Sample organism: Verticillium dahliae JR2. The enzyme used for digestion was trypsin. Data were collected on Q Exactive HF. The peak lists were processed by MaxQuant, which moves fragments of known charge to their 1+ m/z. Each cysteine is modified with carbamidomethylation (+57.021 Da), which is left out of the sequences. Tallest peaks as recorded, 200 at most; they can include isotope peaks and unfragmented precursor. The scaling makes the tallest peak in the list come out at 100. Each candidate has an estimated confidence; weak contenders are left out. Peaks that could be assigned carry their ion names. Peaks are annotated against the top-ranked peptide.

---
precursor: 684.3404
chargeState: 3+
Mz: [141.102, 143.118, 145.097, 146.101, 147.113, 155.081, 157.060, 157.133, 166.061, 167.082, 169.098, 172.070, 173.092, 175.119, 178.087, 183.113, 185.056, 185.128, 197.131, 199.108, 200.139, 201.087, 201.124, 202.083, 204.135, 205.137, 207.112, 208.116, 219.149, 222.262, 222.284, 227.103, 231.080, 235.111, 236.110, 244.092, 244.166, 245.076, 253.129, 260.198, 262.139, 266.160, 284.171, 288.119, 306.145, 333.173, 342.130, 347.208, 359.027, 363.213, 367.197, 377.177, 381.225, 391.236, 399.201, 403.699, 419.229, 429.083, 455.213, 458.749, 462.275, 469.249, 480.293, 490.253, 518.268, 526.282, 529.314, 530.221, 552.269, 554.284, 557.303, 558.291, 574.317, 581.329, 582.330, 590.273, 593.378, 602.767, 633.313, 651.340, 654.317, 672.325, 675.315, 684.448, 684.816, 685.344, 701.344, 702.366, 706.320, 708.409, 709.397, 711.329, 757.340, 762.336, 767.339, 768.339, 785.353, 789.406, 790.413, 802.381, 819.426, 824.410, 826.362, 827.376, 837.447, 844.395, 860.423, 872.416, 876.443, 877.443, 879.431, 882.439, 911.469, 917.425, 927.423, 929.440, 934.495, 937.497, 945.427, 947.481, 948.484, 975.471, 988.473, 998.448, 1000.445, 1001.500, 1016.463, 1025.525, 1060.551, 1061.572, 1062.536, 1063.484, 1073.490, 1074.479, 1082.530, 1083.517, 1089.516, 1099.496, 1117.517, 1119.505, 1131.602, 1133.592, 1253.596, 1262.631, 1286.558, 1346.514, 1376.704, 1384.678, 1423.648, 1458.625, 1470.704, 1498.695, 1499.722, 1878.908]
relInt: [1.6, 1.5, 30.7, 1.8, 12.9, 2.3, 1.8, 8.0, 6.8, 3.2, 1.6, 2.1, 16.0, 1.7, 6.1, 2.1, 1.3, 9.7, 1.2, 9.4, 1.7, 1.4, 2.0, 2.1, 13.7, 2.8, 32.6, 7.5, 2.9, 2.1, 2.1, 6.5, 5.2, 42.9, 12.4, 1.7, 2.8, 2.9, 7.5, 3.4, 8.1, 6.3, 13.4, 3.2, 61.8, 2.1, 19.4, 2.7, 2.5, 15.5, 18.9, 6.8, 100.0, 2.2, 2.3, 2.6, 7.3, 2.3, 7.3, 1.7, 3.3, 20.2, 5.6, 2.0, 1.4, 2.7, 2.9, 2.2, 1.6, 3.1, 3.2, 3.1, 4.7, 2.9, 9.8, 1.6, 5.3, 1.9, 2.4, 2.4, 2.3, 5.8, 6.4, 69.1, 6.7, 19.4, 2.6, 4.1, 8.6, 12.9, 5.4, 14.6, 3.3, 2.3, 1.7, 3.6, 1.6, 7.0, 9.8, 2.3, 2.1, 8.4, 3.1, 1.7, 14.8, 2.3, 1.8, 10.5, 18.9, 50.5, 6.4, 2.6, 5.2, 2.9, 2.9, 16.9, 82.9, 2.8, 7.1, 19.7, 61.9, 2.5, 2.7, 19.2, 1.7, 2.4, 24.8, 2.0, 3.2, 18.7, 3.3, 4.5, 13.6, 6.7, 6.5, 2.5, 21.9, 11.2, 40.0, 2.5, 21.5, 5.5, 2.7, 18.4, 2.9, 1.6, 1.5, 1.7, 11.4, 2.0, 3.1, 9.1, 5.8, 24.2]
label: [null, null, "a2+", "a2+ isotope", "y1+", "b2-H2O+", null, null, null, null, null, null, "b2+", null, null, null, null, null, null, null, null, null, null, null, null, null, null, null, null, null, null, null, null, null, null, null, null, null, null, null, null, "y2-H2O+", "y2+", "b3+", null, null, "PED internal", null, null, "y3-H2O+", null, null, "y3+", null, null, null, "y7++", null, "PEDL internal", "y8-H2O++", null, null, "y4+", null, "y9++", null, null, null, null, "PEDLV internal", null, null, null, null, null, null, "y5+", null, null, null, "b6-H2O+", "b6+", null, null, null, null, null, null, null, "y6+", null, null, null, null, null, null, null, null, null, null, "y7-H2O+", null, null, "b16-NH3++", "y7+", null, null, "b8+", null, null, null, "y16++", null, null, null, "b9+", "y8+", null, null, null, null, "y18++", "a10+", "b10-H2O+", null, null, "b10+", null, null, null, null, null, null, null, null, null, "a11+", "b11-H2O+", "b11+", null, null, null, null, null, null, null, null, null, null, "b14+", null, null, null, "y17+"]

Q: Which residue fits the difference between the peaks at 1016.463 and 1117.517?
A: It works out to 101.054, which fits threonine (T) (residue mass 101.048).

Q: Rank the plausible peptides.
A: TADEVRAEGSTPEDLVPHK, 0.99

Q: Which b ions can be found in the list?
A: b2, b3, b6, b8, b9, b10, b11 and b14.